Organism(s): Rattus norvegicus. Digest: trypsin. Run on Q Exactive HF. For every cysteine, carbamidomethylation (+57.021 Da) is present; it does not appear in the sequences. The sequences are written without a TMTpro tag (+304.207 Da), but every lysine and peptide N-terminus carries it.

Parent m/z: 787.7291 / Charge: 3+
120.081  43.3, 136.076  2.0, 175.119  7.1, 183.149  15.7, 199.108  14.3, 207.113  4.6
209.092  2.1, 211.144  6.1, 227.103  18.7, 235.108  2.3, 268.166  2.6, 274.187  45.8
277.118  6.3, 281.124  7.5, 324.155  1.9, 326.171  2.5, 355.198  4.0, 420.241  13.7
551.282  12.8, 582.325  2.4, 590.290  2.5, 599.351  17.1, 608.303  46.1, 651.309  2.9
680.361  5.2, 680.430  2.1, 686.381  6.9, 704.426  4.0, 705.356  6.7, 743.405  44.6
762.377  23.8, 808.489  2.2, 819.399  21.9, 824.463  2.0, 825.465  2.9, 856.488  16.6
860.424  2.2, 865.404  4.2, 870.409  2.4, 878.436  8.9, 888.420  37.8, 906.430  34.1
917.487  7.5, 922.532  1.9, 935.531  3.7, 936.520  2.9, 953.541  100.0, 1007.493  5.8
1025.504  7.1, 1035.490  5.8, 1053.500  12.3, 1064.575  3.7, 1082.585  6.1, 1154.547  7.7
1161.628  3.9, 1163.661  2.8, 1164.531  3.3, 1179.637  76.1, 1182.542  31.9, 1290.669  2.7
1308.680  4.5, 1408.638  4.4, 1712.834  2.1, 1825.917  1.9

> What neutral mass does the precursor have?
Evaluating 3 × (m/z − 1.00728) gives 2360.165 Da.

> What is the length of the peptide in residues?
Peptide length = 20 residues.

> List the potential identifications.
* DMGPGGSFEPEPLGSPLDVR 99%

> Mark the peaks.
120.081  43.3 immonium F, 136.076  2.0 unassigned, 175.119  7.1 y1, 183.149  15.7 internal-PL-CO, 199.108  14.3 internal-EP-CO, 207.113  4.6 internal-SF-CO
209.092  2.1 internal-EP-H2O, 211.144  6.1 internal-PL, 227.103  18.7 internal-EP, 235.108  2.3 internal-SF, 268.166  2.6 internal-PLG, 274.187  45.8 y2
277.118  6.3 internal-FE, 281.124  7.5 unassigned, 324.155  1.9 internal-PEP, 326.171  2.5 internal-PLD, 355.198  4.0 internal-PLGS, 420.241  13.7 b1
551.282  12.8 b2, 582.325  2.4 y5-NH3, 590.290  2.5 b3-H2O, 599.351  17.1 y5, 608.303  46.1 b3, 651.309  2.9 unassigned
680.361  5.2 unassigned, 680.430  2.1 unassigned, 686.381  6.9 y6, 704.426  4.0 unassigned, 705.356  6.7 b4, 743.405  44.6 y7
762.377  23.8 b5, 808.489  2.2 unassigned, 819.399  21.9 b6, 824.463  2.0 unassigned, 825.465  2.9 unassigned, 856.488  16.6 y8
860.424  2.2 unassigned, 865.404  4.2 unassigned, 870.409  2.4 unassigned, 878.436  8.9 a7, 888.420  37.8 b7-H2O, 906.430  34.1 b7
917.487  7.5 unassigned, 922.532  1.9 unassigned, 935.531  3.7 y9-H2O, 936.520  2.9 y9-NH3, 953.541  100.0 y9, 1007.493  5.8 unassigned
1025.504  7.1 a8, 1035.490  5.8 b8-H2O, 1053.500  12.3 b8, 1064.575  3.7 y10-H2O, 1082.585  6.1 y10, 1154.547  7.7 a9
1161.628  3.9 y11-H2O, 1163.661  2.8 unassigned, 1164.531  3.3 b9-H2O, 1179.637  76.1 y11, 1182.542  31.9 b9, 1290.669  2.7 y12-H2O
1308.680  4.5 y12, 1408.638  4.4 b11, 1712.834  2.1 unassigned, 1825.917  1.9 unassigned

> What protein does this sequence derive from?
Kelch repeat and BTB domain containing 11 (Kbtbd11, D4A5J1), residues 592 to 611.

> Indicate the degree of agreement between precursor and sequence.
The theoretical m/z is 787.7287, which gives an error of +0.5 ppm.

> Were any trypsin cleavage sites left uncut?
Missed cleavages: none.

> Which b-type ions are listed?
b1, b2, b3, b4, b5, b6, b7, b8, b9 and b11.